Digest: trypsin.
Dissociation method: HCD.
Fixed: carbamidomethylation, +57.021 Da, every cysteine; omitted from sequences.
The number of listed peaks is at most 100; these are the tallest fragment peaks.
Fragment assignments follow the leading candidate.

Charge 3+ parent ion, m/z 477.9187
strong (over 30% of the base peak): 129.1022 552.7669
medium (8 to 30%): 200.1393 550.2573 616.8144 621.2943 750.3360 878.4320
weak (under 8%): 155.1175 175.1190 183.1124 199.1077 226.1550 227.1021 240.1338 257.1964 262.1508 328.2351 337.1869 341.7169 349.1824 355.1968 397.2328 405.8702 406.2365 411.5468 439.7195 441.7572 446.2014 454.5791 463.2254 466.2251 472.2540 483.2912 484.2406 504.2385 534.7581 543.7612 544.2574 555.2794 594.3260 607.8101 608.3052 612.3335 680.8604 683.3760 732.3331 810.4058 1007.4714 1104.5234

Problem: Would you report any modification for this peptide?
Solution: No modification to report.

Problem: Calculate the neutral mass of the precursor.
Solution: 1430.734 Da = 3 × (m/z − 1.00728).

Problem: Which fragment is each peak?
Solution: y_1 +R (175.1190); y_2 +S (262.1508); y_3 +S (349.1824); y_4 +N (463.2254); y_5 +S (550.2573); y_6 +A (621.2943); y_7 +E (750.3360); y_8 +K (878.4320); y_8^2 (439.7195); y_9 +E (1007.4714); y_9^2 (504.2385); y_10 +P (1104.5234); y_10^2 (552.7669); y_11^2 +K (616.8144); y_11^3 (411.5468); y_12^2 +K (680.8604); b_2 +AK (200.1393); b_3 +K (328.2351); b_6^2 +PEK (341.7169); b_7^2 +E (406.2365); b_8^2 +A (441.7572); y_4-17 (446.2014); y_7-18 (732.3331); y_10-18^2 (543.7612); y_10-17^2 (544.2574); y_11-18^2 (607.8101); y_11-17^2 (608.3052); b_2-17 (183.1124); b_7-18^2 (397.2328); int PE-28 (199.1077); int KP (226.1550); int PE (227.1021); int KK (257.1964); int KPE-18 (337.1869); int KPE (355.1968); int KKPE (483.2912); int PEKE (484.2406); int PEKEA (555.2794)

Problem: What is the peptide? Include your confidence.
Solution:
1) AKKPEKEASNSSR (confidence 0.90)